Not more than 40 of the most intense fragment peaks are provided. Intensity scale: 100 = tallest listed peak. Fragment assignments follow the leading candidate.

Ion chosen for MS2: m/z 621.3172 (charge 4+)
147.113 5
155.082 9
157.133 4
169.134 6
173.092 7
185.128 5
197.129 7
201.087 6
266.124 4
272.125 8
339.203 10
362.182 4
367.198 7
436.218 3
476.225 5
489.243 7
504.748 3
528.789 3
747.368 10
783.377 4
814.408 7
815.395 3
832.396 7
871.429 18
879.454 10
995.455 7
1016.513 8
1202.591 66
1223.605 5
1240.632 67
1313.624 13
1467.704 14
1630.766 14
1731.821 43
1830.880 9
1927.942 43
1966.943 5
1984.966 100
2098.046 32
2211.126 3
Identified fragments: 489.243 is y4 | 814.408 is y7 +PLD | 871.429 is y8 +G | 436.218 is y8^2 | 504.748 is y9^2 +H | 1202.591 is y11 +PP | 1467.704 is y13 +HQ | 1630.766 is y14 +Y | 1731.821 is y15 +T | 1830.880 is y16 +V | 1927.942 is y17 +P | 1984.966 is y18 +G | 2098.046 is y19 +L | 2211.126 is y20 +L | 201.087 is b2 +EA | 272.125 is b3 +A | 1313.624 is y12-NH3 | 1966.943 is y18-H2O | 367.198 is b4-H2O | 173.092 is a2 | 155.082 is GP internal | 157.133 is AL-CO internal | 169.134 is PV-CO internal | 185.128 is AL internal | 197.129 is PV internal | 266.124 is HQ internal
Best match: EAALLGPVTYHQPPHGPLDNAER
Match probability: 99%
Next best: none found
PTMs: none; Mass error: -0.2 ppm; Explained intensity: 75%; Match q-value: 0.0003; Taxon: Trichoplusia ni; Stretches of unproven order: E1-A2, H11-Q12, P17-D19, N20-R23

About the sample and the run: The study covers Spodoptera frugiperda and Trichoplusia ni. Sample conditions: strain: High Five; material: cells; extract: tryptic peptides, high pH reversed-phase prefractionated; method: MaxQuant Andromeda peak list, HCD FTMS. The proteins were cleaved with trypsin. These are deconvoluted peaks, so an ion of higher charge, the precursor included, can appear at its 1+ m/z.